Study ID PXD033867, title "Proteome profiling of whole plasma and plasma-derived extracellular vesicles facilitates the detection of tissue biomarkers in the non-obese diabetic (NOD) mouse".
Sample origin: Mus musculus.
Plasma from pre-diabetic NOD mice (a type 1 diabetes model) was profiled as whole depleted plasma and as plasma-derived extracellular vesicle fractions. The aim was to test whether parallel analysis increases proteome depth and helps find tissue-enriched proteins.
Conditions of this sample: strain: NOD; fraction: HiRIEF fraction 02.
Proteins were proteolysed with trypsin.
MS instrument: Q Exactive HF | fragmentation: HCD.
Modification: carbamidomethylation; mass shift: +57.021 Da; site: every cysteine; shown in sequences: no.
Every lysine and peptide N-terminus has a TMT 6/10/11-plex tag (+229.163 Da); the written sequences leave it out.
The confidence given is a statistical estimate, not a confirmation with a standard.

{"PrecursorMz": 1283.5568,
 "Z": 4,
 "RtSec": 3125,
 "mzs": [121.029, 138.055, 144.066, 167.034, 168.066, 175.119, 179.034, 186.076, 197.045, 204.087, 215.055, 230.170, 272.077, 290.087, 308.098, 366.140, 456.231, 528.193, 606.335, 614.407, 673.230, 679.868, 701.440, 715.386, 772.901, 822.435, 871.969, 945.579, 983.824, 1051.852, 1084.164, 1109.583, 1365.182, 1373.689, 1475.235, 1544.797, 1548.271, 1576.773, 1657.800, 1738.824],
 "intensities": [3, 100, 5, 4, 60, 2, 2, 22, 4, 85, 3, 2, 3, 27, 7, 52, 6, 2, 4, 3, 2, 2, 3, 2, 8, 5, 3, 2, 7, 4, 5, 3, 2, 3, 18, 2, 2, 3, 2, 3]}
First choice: TLGISPFHEFADVVFTAN[+2382.8202]DSGHR selected as M+2
Est. probability: 90%
Modifications: an N-glycan of composition HexNAc4Hex5Fuc1NeuGc2 on N18 | Formula: C211[13C]4H331N38[15N]O104 | Calculated mass: 5128.1916 Da | Backbone bonds with an ion: 10 of 22 | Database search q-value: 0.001 | Organism: Mus musculus
Ions assigned: 138.055 HexNAc fragment; 144.066 HexNAc fragment; 168.066 HexNAc-2H2O; 175.119 y1; 186.076 HexNAc-H2O; 204.087 HexNAc; 230.170 cleaved tag; 290.087 NeuGc-H2O; 308.098 NeuGc; 366.140 HexHexNAc; 456.231 y4; 528.193 Hex2HexNAc; 606.335 b9^2; 614.407 b4; 679.868 b10^2; 701.440 b5; 715.386 b11^2; 772.901 b12^2; 822.435 b13^2; 871.969 b14^2; 983.824 Y1^3; 1373.689 Y0^2; 1475.235 Y1^2; 1544.797 b12; 1548.271 Y1+Fuc^2; 1576.773 Y2^2; 1657.800 Y3^2; 1738.824 Y4^2